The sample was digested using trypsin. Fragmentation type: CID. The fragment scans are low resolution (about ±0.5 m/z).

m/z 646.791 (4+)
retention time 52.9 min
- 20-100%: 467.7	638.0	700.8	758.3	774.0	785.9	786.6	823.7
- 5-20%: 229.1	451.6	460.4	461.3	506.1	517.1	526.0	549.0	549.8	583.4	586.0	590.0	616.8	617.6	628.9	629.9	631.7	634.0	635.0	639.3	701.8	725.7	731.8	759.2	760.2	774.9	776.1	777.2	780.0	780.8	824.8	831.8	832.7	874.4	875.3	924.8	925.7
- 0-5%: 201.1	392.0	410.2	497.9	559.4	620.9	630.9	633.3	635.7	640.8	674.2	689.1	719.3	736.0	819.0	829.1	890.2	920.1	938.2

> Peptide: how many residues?
The peptide has 23 residues.

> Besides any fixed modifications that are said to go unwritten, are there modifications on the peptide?
No modifications to list.

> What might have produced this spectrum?
VEYGDATTTMDPADAHSISHYFR
Probability correct: 99%
Could also be: none

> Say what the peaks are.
{"700.8": "y12++ or b20+++", "758.3": "y13++", "823.7": "y14++", "467.7": "y12+++", "874.4": "y15++", "731.8": "y20+++", "583.4": "y15+++", "229.1": "b2", "616.8": "y10++", "506.1": "y13+++", "201.1": "a2", "392.0": "b3"}

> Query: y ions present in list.
y10, y12, y13, y14, y15 and y20.